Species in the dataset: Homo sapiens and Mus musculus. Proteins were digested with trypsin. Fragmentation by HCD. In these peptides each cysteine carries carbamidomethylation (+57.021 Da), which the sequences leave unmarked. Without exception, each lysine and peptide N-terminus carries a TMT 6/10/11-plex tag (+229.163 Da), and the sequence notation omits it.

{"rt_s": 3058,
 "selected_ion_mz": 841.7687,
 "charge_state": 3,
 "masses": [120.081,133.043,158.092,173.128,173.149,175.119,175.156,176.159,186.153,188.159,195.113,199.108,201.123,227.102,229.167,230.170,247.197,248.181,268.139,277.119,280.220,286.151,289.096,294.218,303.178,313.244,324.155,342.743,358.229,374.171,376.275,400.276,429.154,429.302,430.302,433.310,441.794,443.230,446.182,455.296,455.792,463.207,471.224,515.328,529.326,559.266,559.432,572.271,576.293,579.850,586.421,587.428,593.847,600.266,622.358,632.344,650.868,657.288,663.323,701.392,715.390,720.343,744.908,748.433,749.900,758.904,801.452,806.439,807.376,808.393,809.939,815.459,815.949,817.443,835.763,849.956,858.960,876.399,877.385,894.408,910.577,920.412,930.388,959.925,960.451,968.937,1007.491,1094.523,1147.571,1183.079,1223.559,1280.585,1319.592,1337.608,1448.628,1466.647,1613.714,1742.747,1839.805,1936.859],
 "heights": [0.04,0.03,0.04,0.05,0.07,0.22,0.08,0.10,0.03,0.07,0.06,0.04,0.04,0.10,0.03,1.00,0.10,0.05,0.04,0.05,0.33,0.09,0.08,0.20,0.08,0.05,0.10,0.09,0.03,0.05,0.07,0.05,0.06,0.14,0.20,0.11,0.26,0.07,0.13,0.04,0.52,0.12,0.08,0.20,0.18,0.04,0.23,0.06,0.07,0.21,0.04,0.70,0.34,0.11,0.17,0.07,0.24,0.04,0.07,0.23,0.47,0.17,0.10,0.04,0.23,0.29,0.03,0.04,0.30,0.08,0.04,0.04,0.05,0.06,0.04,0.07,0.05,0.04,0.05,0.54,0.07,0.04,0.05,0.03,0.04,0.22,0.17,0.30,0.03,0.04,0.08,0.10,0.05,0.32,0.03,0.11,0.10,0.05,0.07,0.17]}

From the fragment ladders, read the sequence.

Precursor m/z = 841.7687, charge = 3+, neutral mass = 2522.284 Da.

The y series goes from the C-terminus, and its starting value is water plus a proton (19.018):
y1 175.119: +156.101 = R
y2 303.178: +128.059 = Q
y3 463.207: +160.029 = C(+57.02)
y4 576.293: +113.086 = L/I
y5 663.323: +87.030 = S
y6 720.343: +57.020 = G
y7 807.376: +87.033 = S
y8 894.408: +87.032 = S
y9 1007.491: +113.083 = L/I
y10 1094.523: +87.032 = S
y11 1223.559: +129.036 = E
y12 1280.585: +57.026 = G
y13 1337.608: +57.023 = G
y14 1466.647: +129.039 = E
y15 1613.714: +147.067 = F
y16 1742.747: +129.033 = E
y17 1839.805: +97.058 = P
y18 1936.859: +97.054 = P
What is left from the last y ion to MH+: 586.43 = K(+229.16) with the terminal +229.16

From a start of one proton (1.007), the b ions read from the N-terminal end:
b1 587.428: +586.421 = K(+229.16) with the terminal +229.16
b? 910.577: +323.149 = tentatively H + W, order unknown

Record: peptide KPPEFEGGESLSSGSLCQR, matched; mass 2522.284 Da, calculated. The steps do not tell L from I, so the letters chosen there are not shown by the ladders.

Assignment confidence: firm, 99%
Interpreted peaks: 175.119: y1+ +R, 303.178: y2+ +Q, 463.207: y3+ +C, 576.293: y4+ +L, 663.323: y5+ +S, 720.343: y6+ +G, 807.376: y7+ +S, 894.408: y8+ +S, 1007.491: y9+ +L, 1094.523: y10+ +S, 1223.559: y11+ +E, 1280.585: y12+ +G, 1337.608: y13+ +G, 1466.647: y14+ +E, 1613.714: y15+ +F, 1742.747: y16+ +E, 1839.805: y17+ +P, 920.412: y17++, 1936.859: y18+ +P, 968.937: y18++, 587.428: b1+ +K, 294.218: b1++, 342.743: b2++ +P, 910.577: b4+ +PE, 455.792: b4++, 529.326: b5++ +F, 593.847: b6++ +E, 622.358: b7++ +G, 650.868: b8++ +G, 715.390: b9++ +E, 758.904: b10++ +S, 858.960: b12++ +LS, 158.092: y1-NH3+, 286.151: y2-NH3+, 446.182: y3-NH3+, 559.266: y4-NH3+, 876.399: y8-H2O+, 877.385: y8-NH3+, 1319.592: y13-H2O+, 1448.628: y14-H2O+, 959.925: y18-H2O++, 749.900: b10-H2O++, 806.439: b11-H2O++, 849.956: b12-H2O++, 559.432: a1+, 835.763: precursor-H2O+++, 173.128: int. SL-CO, 195.113: int. PP, 199.108: int. PE-CO, 201.123: int. SL, 227.102: int. PE, 277.119: int. EF, 289.096: int. CQ, 324.155: int. PPE, 374.171: int. PEF, 471.224: int. PPEF, 600.266: int. PPEFE, 657.288: int. PPEFEG, 120.081: Imm-F, 133.043: Imm-C(cam), 230.170: whole tag